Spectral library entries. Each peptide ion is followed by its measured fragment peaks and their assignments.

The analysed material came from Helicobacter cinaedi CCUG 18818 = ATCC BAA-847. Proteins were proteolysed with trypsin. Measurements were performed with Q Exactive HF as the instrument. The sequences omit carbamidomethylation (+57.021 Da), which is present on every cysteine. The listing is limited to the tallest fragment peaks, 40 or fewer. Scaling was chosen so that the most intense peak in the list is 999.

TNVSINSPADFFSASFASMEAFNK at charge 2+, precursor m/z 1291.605
- [120.0807]=164 <imm. F>
- [129.1020]=177 <y1-H2O>
- [147.1131]=130 <y1>
- [173.1280]=121
- [198.0880]=131 <b2-H2O>
- [202.0818]=192 <internal NS>
- [216.0976]=999 <b2>
- [228.1346]=158 <internal IN>
- [259.0927]=247
- [261.1576]=235 <y2>
- [284.1251]=121 <internal PAD>
- [299.1238]=178
- [303.9914]=189
- [304.0350]=347
- [315.1648]=563 <b3>
- [357.1762]=132
- [359.1142]=129
- [367.1614]=188
- [384.1873]=687 <b4-H2O>
- [398.2015]=123
- [402.1994]=363 <b4>
- [408.2236]=182 <y3>
- [479.2622]=326 <y4>
- [480.2478]=119
- [497.2719]=264 <b5-H2O>
- [608.3009]=181 <y5>
- [613.2859]=124
- [716.3488]=196 <b7>
- [826.3760]=300 <y7>
- [897.4114]=197 <y8>
- [1044.0544]=122
- [1044.4933]=223 <y9>
- [1131.5125]=304 <y10>
- [1202.5514]=133 <y11>
- [1289.5743]=275 <y12>
- [1302.6708]=118
- [1436.6484]=171 <y13>
- [1583.6971]=173 <y14>
- [1699.7639]=118
- [1866.8287]=233 <y17>
Probability correct: 99%

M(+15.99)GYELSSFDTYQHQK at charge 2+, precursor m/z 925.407
- [110.0720]=100 <imm. H>
- [129.1022]=301 <y1-H2O>
- [136.0757]=633 <imm. Y>
- [147.1127]=113 <y1>
- [177.0698]=131 <a2>
- [205.0646]=608 <b2>
- [257.1605]=98 <y2-H2O>
- [258.1454]=161 <y2-NH3>
- [266.1248]=178 <internal QH>
- [275.1711]=137 <y2>
- [276.0981]=107
- [293.1130]=224 <internal YE>
- [303.9979]=230
- [304.0422]=174
- [304.1291]=280 <b3-CH4SO>
- [340.1311]=259 <a3>
- [350.1212]=120
- [368.1270]=965 <b3>
- [412.2302]=494 <y3>
- [433.1743]=187 <b4-CH4SO>
- [497.1696]=533 <b4>
- [523.2604]=153 <y4-NH3>
- [540.2930]=183 <y4>
- [546.2541]=128 <b5-CH4SO>
- [703.3475]=150 <y5>
- [804.3991]=306 <y6>
- [805.3915]=94
- [919.4249]=301 <y7>
- [966.3890]=105
- [1066.5010]=282 <y8>
- [1067.4812]=115
- [1094.4523]=116
- [1153.5283]=648 <y9>
- [1223.5270]=119 <y10-NH3>
- [1240.5590]=999 <y10>
- [1353.6467]=476 <y11>
- [1354.6293]=168
- [1464.6869]=109 <y12-H2O>
- [1482.6853]=258 <y12>
- [1483.6665]=155
Probability correct: 99%

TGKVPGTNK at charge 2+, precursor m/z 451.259
- [102.8302]=34
- [128.0694]=40
- [129.1020]=926 <y1-H2O>
- [129.1123]=69
- [147.1129]=61 <y1>
- [159.0763]=87 <b2>
- [186.1233]=215 <internal GK>
- [215.2402]=121
- [256.1276]=72 <internal PGT>
- [261.1547]=79 <y2>
- [287.1706]=208 <b3>
- [303.9935]=98
- [304.0352]=115
- [368.2286]=109 <b4-H2O>
- [370.1688]=129 <internal PGTN>
- [386.2386]=433 <b4>
- [388.1804]=85
- [498.2605]=121 <y5-H2O>
- [516.2768]=999 <y5>
- [615.3441]=263 <y6>
- [721.2984]=70
- [743.4344]=87 <y7>
- [879.0596]=60
Probability correct: 99%

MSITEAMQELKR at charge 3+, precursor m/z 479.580
- [104.0533]=449 <imm. M>
- [120.0811]=999
- [129.1024]=212
- [136.0760]=102
- [146.0637]=291
- [147.1129]=108
- [155.1181]=116
- [173.1286]=698 <internal SI-CO>
- [175.1190]=400 <y1>
- [183.1133]=131 <internal SI-H2O>
- [187.1441]=138
- [191.0852]=306 <a2>
- [200.1394]=525 <y3-NH3++>
- [201.1234]=497 <internal SI>
- [203.1024]=260 <internal TE-CO>
- [217.0984]=144
- [219.0806]=205 <b2>
- [228.1345]=124
- [231.0979]=282 <internal TE>
- [235.1085]=124
- [302.1349]=227 <internal TEA>
- [304.0149]=140
- [402.7237]=104 <y6++>
- [416.2975]=147 <y3>
- [438.2409]=261 <y7++>
- [493.7591]=139 <y8-H2O++>
- [502.7622]=178 <y8++>
- [545.3411]=256 <y4>
- [553.2869]=336 <y9++>
- [616.4169]=105
- [673.3998]=406 <y5>
- [696.3748]=228
- [729.4657]=181
- [730.4641]=515
- [804.4407]=446 <y6>
- [811.3994]=186
- [853.5283]=198
- [875.4751]=785 <y7>
- [1004.5215]=340 <y8>
- [1105.5708]=530 <y9>
Probability correct: 99%

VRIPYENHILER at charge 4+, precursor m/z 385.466
- [107.0495]=591
- [110.0717]=486 <imm. H>
- [120.0811]=999 <b2-NH3++>
- [129.1025]=850
- [130.0861]=421
- [135.0442]=295
- [136.0759]=411 <imm. Y>
- [147.1127]=666
- [155.0161]=162
- [175.1194]=280 <y1>
- [185.1289]=134
- [201.1233]=199
- [214.2851]=180
- [225.0982]=174
- [231.1136]=420
- [239.1504]=289 <b2-NH3>
- [249.1241]=140
- [256.1765]=477 <b2>
- [294.1800]=571
- [297.1559]=138
- [300.1540]=114
- [302.0845]=165
- [304.0248]=273
- [319.1100]=469
- [324.1303]=126
- [328.2108]=175
- [328.7134]=410
- [369.2614]=531 <b3>
- [376.1588]=474
- [417.2441]=262 <y3>
- [432.2046]=171
- [446.7349]=140 <y7-H2O++>
- [476.1854]=222
- [493.2101]=460
- [530.3320]=298 <y4>
- [558.3611]=122
- [568.2782]=494
- [655.4110]=150
- [656.4153]=347
- [667.3882]=136 <y5>
Probability correct: 99%

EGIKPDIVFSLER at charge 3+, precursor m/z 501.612
- [120.0810]=550 <imm. F>
- [129.1023]=311
- [133.0611]=112
- [136.0759]=101
- [143.1178]=232 <internal GI-CO>
- [171.1128]=125 <internal GI>
- [173.1286]=87
- [175.1194]=249 <y1>
- [185.1649]=118
- [197.1656]=66
- [207.1127]=60
- [213.0870]=97 <internal PD>
- [214.6615]=106
- [287.1350]=83 <y2-NH3>
- [304.0005]=89
- [304.1646]=88 <y2>
- [326.1743]=173 <y5++>
- [373.1854]=69
- [409.2418]=63
- [417.2454]=149 <y3>
- [433.2386]=80
- [454.2631]=118 <internal IKPD>
- [504.2787]=617 <y4>
- [546.3295]=72
- [622.3215]=225 <b6-H2O>
- [633.3387]=101 <y5-H2O>
- [640.3333]=102 <b6>
- [645.3947]=71
- [651.3453]=999 <y5>
- [670.3323]=82
- [674.3862]=117
- [707.4165]=78
- [725.4612]=66
- [735.4055]=256 <b7-H2O>
- [750.4153]=96 <y6>
- [753.4156]=171 <b7>
- [760.4177]=85
- [805.4264]=61
- [831.4543]=106
- [852.4690]=67
Probability correct: 99%